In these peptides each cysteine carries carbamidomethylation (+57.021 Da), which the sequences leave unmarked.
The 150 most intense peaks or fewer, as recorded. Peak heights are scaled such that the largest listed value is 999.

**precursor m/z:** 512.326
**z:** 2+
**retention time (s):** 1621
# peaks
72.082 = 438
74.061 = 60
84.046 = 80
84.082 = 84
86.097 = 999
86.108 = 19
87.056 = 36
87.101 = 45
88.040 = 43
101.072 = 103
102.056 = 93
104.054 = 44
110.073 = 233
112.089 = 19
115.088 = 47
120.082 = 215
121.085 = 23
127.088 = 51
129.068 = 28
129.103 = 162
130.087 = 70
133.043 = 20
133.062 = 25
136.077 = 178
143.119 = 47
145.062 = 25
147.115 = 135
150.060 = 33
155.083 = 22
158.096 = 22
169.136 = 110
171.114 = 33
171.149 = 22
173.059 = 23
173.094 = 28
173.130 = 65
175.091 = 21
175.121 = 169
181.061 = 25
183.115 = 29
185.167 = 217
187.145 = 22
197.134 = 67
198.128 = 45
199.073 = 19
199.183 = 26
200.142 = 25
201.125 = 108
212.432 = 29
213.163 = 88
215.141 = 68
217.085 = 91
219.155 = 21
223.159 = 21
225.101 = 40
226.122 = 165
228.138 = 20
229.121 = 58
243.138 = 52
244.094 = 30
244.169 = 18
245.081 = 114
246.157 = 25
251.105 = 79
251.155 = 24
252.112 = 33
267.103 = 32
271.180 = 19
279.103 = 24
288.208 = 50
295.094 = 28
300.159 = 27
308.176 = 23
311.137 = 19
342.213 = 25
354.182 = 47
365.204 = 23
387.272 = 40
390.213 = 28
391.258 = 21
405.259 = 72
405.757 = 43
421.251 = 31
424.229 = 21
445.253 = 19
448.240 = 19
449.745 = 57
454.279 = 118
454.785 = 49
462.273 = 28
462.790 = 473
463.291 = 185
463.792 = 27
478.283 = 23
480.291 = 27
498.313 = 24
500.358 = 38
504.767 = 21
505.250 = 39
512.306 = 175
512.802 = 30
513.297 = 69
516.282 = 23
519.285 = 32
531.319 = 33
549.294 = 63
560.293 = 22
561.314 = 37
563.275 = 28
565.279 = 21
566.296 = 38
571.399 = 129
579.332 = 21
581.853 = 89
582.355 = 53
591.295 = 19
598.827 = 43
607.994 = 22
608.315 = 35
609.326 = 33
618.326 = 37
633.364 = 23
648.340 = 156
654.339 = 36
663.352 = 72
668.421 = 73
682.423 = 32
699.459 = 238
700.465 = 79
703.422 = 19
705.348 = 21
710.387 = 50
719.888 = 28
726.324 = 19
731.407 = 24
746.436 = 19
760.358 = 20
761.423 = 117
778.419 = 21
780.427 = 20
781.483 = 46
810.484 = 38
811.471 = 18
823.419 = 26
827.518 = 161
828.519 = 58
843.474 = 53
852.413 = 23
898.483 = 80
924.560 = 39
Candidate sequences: {"VPQQALVIR": 0.99}
Calculated mass: 1022.6237 Da; Explained intensity: 39%; Bond coverage: 8 of 8; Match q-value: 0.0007; Neutral mass: 1022.637 Da; Specificity: one end was not made by the enzyme; Residues whose order the peaks leave open: none
Marked peaks: [(175.121, "y1 +R"), (288.208, "y2 +I"), (387.272, "y3 +V"), (500.358, "y4 +L"), (571.399, "y5 +A"), (699.459, "y6 +Q"), (827.518, "y7 +Q"), (924.560, "y8 +P"), (462.790, "y8^2+"), (197.134, "b2 +VP"), (158.096, "y1-NH3"), (271.180, "y2-NH3"), (682.423, "y6-NH3"), (810.484, "y7-NH3"), (454.279, "y8-NH3^2+"), (169.136, "a2"), (354.182, "int. PQQ"), (72.082, "imm. V"), (84.046, "imm. Q-NH3"), (86.097, "imm. L/I"), (101.072, "imm. Q"), (112.089, "imm. R-NH3"), (87.101, "imm. L/I 13C"), (454.785, "y8-NH3^2+ 13C"), (463.291, "y8^2+ 13C"), (463.792, "y8^2+ 13C2"), (700.465, "y6 13C"), (828.519, "y7 13C")]

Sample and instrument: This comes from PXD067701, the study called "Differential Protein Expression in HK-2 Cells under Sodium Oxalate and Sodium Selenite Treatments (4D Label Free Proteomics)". Sample: Homo sapiens. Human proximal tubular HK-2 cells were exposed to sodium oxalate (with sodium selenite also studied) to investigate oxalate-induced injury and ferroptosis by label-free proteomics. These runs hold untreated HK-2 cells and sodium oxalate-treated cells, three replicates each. Experimental condition: strain: HK-2; material: cells. The digestion used trypsin. MS/MS on Q Exactive, fragmentation by HCD.